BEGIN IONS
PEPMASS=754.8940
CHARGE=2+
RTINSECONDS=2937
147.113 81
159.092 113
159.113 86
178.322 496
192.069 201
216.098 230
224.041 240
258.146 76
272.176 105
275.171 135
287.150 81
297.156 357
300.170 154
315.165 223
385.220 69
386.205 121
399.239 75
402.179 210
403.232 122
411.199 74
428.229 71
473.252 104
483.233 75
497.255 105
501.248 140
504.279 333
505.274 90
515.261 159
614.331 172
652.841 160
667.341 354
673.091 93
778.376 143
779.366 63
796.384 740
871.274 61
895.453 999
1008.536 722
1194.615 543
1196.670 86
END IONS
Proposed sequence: VSQWLVEYTQQK
Assignment confidence: 99%
Modifications: none
Precursor mass error: +4.2 ppm
Identified fragments: {"y1": 147.113, "Imm-W": 159.092, "a2": 159.113, "int SQ": 216.098, "y2-NH3": 258.146, "int WL-CO": 272.176, "y2": 275.171, "b3-H2O": 297.156, "int WL": 300.170, "b3": 315.165, "y3-H2O": 385.220, "y3-NH3": 386.205, "int WLV": 399.239, "int SQW": 402.179, "y3": 403.232, "int QWL": 428.229, "a4": 473.252, "b4-H2O": 483.233, "b4": 501.248, "y4": 504.279, "int SQWL": 515.261, "b5": 614.331, "y10-H2O(2+)": 652.841, "y5": 667.341, "y6-H2O": 778.376, "y6": 796.384, "y7": 895.453, "y8": 1008.536, "y9": 1194.615}

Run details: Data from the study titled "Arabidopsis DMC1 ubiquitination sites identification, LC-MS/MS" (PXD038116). Sample conditions: organism: Arabidopsis thaliana; material: recombinant DMC1 protein purified from Escherichia coli; treatment: in vitro ubiquitination assay. The enzyme used for digestion was trypsin. Spectra were acquired on Orbitrap Fusion Lumos.